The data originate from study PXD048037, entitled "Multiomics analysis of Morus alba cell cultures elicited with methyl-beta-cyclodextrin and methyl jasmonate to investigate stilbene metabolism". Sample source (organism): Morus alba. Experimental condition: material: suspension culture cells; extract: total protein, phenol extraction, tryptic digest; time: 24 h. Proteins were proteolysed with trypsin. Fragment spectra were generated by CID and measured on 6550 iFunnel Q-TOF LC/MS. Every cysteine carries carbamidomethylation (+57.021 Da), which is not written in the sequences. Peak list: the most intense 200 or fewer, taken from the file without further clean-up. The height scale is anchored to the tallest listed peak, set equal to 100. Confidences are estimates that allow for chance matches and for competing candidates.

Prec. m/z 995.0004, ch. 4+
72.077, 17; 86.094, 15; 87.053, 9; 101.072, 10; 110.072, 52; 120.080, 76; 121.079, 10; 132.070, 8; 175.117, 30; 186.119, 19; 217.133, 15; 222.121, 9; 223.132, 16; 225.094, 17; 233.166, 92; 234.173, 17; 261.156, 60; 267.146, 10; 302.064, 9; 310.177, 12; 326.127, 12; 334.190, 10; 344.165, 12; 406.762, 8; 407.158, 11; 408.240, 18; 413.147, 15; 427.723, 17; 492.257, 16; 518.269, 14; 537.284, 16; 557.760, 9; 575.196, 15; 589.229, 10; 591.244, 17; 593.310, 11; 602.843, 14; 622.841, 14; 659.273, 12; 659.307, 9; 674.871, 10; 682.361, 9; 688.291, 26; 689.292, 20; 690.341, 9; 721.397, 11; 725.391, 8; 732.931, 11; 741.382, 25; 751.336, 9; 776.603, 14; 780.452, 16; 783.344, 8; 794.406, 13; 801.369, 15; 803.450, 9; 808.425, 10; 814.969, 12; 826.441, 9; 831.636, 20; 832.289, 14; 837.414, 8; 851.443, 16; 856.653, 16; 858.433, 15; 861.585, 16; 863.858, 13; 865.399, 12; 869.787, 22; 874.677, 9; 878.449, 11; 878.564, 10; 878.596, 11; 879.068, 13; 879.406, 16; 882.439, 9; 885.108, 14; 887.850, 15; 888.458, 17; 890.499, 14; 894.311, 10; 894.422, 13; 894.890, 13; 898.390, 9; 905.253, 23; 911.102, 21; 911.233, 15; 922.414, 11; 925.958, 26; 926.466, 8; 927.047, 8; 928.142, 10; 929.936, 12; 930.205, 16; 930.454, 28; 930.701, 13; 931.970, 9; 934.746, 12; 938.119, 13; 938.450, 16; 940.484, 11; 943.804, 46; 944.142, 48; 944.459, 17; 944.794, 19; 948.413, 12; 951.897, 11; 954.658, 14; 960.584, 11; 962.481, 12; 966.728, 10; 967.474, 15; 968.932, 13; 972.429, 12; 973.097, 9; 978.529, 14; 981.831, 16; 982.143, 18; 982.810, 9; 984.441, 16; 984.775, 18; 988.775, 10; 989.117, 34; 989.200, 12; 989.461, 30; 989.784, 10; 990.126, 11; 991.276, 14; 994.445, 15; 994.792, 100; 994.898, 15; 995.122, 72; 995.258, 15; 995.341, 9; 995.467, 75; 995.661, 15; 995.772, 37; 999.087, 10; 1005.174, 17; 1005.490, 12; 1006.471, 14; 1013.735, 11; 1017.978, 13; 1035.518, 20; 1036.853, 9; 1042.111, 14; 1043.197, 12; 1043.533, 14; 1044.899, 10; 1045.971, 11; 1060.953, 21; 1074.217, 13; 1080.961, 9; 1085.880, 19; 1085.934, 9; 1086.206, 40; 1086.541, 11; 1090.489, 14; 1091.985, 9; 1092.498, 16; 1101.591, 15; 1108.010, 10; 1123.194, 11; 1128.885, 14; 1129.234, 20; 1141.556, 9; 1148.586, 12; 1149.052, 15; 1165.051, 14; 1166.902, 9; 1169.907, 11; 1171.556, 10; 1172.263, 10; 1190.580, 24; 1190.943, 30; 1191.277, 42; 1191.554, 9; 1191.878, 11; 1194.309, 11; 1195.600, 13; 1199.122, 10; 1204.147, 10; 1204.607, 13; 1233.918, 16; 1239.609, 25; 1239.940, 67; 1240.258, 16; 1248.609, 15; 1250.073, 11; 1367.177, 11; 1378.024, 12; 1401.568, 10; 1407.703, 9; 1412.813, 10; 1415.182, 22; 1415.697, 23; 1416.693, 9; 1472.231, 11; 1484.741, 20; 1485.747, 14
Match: LFFGQEEIAIPVHSTIEAACAAHPTADVFINFASFR
Probability correct: 0.90
Formula: C183H270N46O52S
Calculated mass: 3975.9618 Da
Error: +2.7 ppm
Measured neutral mass: 3975.972 Da
Order taken from the database: E7-I8, P11-H13, S14-A19, A21-H23, P24-F29, N31-F35
Peaks accounted for: immonium L/I at 86.094; immonium Q at 101.072; immonium H at 110.072; immonium F at 120.080; y1+ at 175.117; a2+ at 233.166; b2+ at 261.156; y7++ at 427.723; y8-H2O++ at 492.257; b5+ at 593.310; y6+ at 741.382; b15-H2O++ at 826.441; y7-NH3+ at 837.414; y16++ at 882.439; y26+++ at 943.804; y26+++ 13C at 944.142; y17++ at 962.481; y35++++ at 966.728; y28+++ at 1005.174; b9+ at 1035.518; y30+++ at 1085.880; y30+++ 13C at 1086.206; y30+++ 13C2 at 1086.541; y31+++ at 1128.885; b10+ at 1148.586; y32+++ at 1171.556; y33+++ at 1190.580; y34+++ at 1239.609; y34+++ 13C at 1239.940; y23++ at 1248.609; y26++ at 1415.182; y13+ at 1484.741; y13+ 13C at 1485.747